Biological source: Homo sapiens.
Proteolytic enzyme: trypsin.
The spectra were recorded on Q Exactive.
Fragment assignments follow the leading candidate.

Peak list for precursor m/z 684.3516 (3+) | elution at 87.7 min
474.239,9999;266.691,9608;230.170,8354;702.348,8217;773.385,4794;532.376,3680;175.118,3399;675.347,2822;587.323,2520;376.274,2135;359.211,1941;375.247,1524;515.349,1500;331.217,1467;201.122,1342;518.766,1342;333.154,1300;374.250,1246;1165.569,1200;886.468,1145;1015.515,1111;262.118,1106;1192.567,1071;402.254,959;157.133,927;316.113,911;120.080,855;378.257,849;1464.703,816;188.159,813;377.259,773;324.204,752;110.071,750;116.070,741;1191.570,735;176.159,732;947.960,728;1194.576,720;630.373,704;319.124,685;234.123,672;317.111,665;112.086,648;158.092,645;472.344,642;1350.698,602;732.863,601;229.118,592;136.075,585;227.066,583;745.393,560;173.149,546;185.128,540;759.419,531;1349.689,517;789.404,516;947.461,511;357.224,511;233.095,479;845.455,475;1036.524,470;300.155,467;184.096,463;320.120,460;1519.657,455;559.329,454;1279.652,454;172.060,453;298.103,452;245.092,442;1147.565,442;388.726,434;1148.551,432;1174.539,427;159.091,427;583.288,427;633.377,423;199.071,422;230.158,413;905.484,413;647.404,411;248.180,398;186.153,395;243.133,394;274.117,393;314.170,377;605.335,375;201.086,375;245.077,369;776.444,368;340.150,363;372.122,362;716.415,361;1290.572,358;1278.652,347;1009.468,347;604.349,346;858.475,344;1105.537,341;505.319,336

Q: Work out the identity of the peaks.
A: 175.118 -> y1 +R; 532.376 -> y2 +K[TMT6plex]; 266.691 -> y2++; 647.404 -> y3 +D; 324.204 -> y3++; 776.444 -> y4 +E; 388.726 -> y4++; 905.484 -> y5 +E; 1036.524 -> y6 +M; 518.766 -> y6++; 1165.569 -> y7 +E; 583.288 -> y7++; 1278.652 -> y8 +I; 1349.689 -> y9 +A; 675.347 -> y9++; 1464.703 -> y10 +N[Deamidated]; 732.863 -> y10++; 789.404 -> y11++ +I; 359.211 -> b1 +[TMT6plex]-E; 474.239 -> b2 +D; 587.323 -> b3 +I; 702.348 -> b4 +N[Deamidated]; 773.385 -> b5 +A; 886.468 -> b6 +I; 1015.515 -> b7 +E; 1519.657 -> b11; 158.092 -> y1-NH3; 515.349 -> y2-NH3; 630.373 -> y3-NH3; 759.419 -> y4-NH3; 1147.565 -> y7-H2O; 1148.551 -> y7-NH3; 331.217 -> a1; 559.329 -> a3; 745.393 -> a5; 858.475 -> a6; 157.133 -> internal AI-CO; 185.128 -> internal AI; 201.122 -> internal DI-CO; 227.066 -> internal ED-H2O; 229.118 -> internal DI; 243.133 -> internal IE; 245.077 -> internal ED; 300.155 -> internal IN[Deamidated]A; 314.170 -> internal AIE; 112.086 -> imm R-NH3; 230.170 -> cleaved tag; 1279.652 -> y8 isotope; 1350.698 -> y9 isotope

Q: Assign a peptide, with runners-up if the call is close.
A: {"[TMT6plex]-EDIN[Deamidated]AIEMEEDK[TMT6plex]R": "99%"}

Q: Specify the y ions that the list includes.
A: y1, y2, y3, y4, y5, y6, y7, y8, y9, y10 and y11.

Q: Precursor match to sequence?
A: Calc. m/z 684.3504, error +1.7 ppm.

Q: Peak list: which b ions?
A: b1, b2, b3, b4, b5, b6, b7 and b11.